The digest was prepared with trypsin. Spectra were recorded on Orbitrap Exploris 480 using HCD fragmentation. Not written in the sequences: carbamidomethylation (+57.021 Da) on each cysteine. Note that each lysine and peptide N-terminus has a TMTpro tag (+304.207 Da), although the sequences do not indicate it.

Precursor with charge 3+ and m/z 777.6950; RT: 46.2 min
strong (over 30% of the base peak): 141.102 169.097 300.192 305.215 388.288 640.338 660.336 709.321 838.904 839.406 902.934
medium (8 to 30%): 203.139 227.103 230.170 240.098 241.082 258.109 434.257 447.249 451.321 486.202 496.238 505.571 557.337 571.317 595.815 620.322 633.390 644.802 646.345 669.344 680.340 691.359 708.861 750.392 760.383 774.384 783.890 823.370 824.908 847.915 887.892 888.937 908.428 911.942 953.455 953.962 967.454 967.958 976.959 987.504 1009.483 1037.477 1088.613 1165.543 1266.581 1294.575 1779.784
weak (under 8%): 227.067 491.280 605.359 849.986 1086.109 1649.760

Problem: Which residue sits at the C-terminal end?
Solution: L/I = leucine or isoleucine.

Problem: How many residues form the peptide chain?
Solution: It contains 17 residues.

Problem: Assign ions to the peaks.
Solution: 203.139: y2 +AL, 300.192: y3 +P, 434.257: b1 +E, 571.317: b2 +H, 496.238: b5²⁺ +S[Phospho]PR, 644.802: b8²⁺ +PAE, 709.321: b9²⁺ +E, 823.370: b11²⁺ +PM, 887.892: b12²⁺ +E, 640.338: b3-H3PO4, 447.249: b5-H3PO4²⁺, 595.815: b8-H3PO4²⁺, 660.336: b9-H3PO4²⁺, 708.861: b10-H3PO4²⁺, 774.384: b11-H3PO4²⁺, 838.904: b12-H3PO4²⁺, 902.934: b13-H3PO4²⁺, 967.454: b14-H3PO4²⁺, 141.102: internal PA-CO, 169.097: internal PA, 227.103: internal EP, 240.098: internal EQ-H2O, 258.109: internal EQ, 486.202: internal PMEQ, 680.340: internal PRPAEE, 305.215: tag ion, 839.406: b12-H3PO4²⁺ 13C, 967.958: b14-H3PO4²⁺ 13C

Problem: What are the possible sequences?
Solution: EHS[Phospho]PRPAEEPMEQEPAL
Match probability: 0.99